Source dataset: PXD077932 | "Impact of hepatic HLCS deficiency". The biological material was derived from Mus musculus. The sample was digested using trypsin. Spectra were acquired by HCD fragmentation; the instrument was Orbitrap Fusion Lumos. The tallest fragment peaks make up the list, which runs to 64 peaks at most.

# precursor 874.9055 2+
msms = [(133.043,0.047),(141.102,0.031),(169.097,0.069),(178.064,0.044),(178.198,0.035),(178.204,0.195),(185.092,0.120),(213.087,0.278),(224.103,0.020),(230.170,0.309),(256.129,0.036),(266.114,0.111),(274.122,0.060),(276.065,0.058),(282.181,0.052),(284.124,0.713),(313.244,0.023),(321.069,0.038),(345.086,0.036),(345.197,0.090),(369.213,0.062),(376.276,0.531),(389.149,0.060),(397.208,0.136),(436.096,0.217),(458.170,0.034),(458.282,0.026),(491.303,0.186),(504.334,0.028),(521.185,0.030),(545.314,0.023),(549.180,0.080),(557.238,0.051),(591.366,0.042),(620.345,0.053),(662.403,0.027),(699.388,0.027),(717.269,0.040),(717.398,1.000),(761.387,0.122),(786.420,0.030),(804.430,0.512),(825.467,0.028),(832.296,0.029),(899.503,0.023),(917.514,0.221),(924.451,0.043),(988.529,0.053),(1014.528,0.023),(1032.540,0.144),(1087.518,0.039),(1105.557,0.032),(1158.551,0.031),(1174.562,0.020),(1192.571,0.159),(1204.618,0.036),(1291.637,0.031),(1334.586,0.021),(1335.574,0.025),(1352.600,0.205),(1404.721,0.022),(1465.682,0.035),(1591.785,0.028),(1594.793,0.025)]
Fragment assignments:
376.28,y(1) +K[TMT6plex]
491.30,y(2) +D
620.35,y(3) +E
717.40,y(4) +P
804.43,y(5) +S
917.51,y(6) +L
1032.54,y(7) +D
1192.57,y(8) +C[Carbamidomethyl]
1352.60,y(9) +C[Carbamidomethyl]
1465.68,y(10) +L
213.09,b(2) +DP
284.12,b(3) +A
397.21,b(4) +L
557.24,b(5) +C[Carbamidomethyl]
717.27,b(6) +C[Carbamidomethyl]
832.30,b(7) +D
699.39,y(4)-H2O
786.42,y(5)-H2O
899.50,y(6)-H2O
1014.53,y(7)-H2O
1174.56,y(8)-H2O
1334.59,y(9)-H2O
1335.57,y(9)-NH3
266.11,b(3)-H2O
185.09,a(2)
256.13,a(3)
369.21,a(4)
141.10,int PA-CO
169.10,int PA
274.12,int LC[Carbamidomethyl]
276.07,int C[Carbamidomethyl]D
282.18,int PAL
321.07,int C[Carbamidomethyl]C[Carbamidomethyl]
389.15,int C[Carbamidomethyl]DL
436.10,int C[Carbamidomethyl]C[Carbamidomethyl]D
549.18,int LC[Carbamidomethyl]C[Carbamidomethyl]D
133.04,immonium C(cam)
230.17,intact tag
Top hit: DPALC[Carbamidomethyl]C[Carbamidomethyl]DLSPEDK[TMT6plex] (0.99)
Modifications: carbamidomethylation on C5, carbamidomethylation on C6 and a TMT 6/10/11-plex tag on K13
Molecular formula: C69[13C]4H118N17[15N]O27S2
Calculated mass: 1747.7960 Da
Intensity explained: 84%
Bonds covered: 11 of 12
Observed mass: 1747.796 Da
Residues whose order the peaks leave open: D1-P2